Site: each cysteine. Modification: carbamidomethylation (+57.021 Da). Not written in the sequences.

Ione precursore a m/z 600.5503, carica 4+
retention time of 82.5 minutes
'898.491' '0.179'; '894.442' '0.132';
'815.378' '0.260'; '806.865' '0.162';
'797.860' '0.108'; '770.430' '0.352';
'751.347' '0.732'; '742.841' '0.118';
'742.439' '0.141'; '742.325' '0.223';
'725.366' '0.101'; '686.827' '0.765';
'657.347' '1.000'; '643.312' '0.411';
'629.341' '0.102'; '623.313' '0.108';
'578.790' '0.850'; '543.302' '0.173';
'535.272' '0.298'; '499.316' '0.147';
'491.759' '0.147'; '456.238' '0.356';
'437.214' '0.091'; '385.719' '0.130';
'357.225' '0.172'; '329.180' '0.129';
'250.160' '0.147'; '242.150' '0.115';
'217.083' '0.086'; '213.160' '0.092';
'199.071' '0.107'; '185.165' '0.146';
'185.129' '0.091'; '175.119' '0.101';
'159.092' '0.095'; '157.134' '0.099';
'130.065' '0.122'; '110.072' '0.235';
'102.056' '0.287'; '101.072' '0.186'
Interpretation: RVTWNLQESESSAPAEDRAPR
Confidence: 99%
Mods: none
Monoisotopic mass: 2398.1625 Da
Explained intensity: 85%
From protein: PHD and RING finger domain-containing protein 1 (PHRF1, Q9P1Y6)
Precursor neutral mass: 2398.172 Da
Order not fixed by the main ion series: R1-T3, P14-D17, R18-P20
What each peak is:
175.119 y1
499.316 y4
250.160 y4^2+
456.238 y8^2+
491.759 y9^2+
535.272 y10^2+
578.790 y11^2+
643.312 y12^2+
686.827 y13^2+
751.347 y14^2+
815.378 y15^2+
357.225 b3
543.302 b4
657.347 b5
329.180 b5^2+
770.430 b6
385.719 b6^2+
898.491 b7
725.366 y6-18
894.442 y8-17
742.841 y14-17^2+
806.865 y15-17^2+
742.439 a6
199.071 internal ES-18
217.083 internal ES
242.150 internal LQ
101.072 imm Q
102.056 imm E
159.092 imm W

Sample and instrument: organism=Homo sapiens. Sample details: material: cultured cells; method: SILAC triplex (light, medium, heavy), Q Exactive HCD DDA; mixed cell types: embryonic stem cells, embryonic stem cell-derived MSC, bone marrow-derived MSC; extract: chromatin-bound protein fraction; fraction: 3. Peptides were generated by digestion with trypsin. Method used for fragmentation: HCD.